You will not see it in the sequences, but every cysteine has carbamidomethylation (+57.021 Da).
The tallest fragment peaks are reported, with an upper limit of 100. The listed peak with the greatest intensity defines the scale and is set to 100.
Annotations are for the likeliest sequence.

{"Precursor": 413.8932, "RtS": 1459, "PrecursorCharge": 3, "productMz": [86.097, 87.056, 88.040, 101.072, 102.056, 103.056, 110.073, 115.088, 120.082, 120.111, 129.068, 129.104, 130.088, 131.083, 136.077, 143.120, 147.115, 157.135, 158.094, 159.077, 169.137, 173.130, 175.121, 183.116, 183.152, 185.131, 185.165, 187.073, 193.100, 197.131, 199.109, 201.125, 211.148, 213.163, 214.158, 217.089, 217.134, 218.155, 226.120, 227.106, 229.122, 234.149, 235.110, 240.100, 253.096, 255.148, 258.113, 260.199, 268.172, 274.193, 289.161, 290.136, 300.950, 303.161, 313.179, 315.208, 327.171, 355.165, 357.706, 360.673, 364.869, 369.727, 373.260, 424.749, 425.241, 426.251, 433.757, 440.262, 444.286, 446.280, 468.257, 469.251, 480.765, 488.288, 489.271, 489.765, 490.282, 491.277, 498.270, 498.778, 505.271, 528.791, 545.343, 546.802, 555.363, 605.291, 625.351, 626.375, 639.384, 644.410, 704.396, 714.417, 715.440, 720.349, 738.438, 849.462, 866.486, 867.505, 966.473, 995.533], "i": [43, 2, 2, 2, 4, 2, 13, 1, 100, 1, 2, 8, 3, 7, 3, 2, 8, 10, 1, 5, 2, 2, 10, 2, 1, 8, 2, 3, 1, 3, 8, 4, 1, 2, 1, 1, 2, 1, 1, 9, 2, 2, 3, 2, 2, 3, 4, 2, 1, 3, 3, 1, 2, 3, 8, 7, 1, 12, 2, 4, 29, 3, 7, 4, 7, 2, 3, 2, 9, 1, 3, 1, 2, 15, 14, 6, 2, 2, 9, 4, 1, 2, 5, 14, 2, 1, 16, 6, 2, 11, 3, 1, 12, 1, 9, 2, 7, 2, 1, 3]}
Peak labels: 175.121: y1, 274.193: y2, 373.260: y3, 488.288: y4, 625.351: y5, 313.179: y5++, 738.438: y6, 369.727: y6++, 866.486: y7, 433.757: y7++, 995.533: y8, 498.270: y8++, 546.802: y9++, 364.869: y9+++, 966.473: b8, 158.094: y1-NH3, 849.462: y7-NH3, 424.749: y7-H2O++, 425.241: y7-NH3++, 489.271: y8-H2O++, 489.765: y8-NH3++, 217.134: a2, 199.109: internal-PE-CO, 227.106: internal-PE, 240.100: internal-EQ-H2O, 253.096: internal-HD, 258.113: internal-EQ, 355.165: internal-PEQ, 86.097: imm. L/I, 88.040: imm. D, 101.072: imm. Q, 102.056: imm. E, 110.073: imm. H, 120.082: imm. F
Interpretation: FPEQIHDVVR 99%
Chemical formula: C56H86N16O16
Monoisotopic mass: 1238.6408 Da
Precursor error: +13.7 ppm
Intensity explained: 65%
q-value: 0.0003
Taxon: Homo sapiens
Observed mass: 1238.658 Da
Termini: one end was not made by the enzyme

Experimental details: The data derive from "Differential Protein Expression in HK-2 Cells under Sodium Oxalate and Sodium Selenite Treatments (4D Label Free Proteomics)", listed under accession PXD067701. organism=Homo sapiens. Sample conditions: strain: HK-2; material: cells; treatment: sodium oxalate. Protease for the digest: trypsin. The peptide ions were fragmented by HCD; the mass spectrometer was Q Exactive.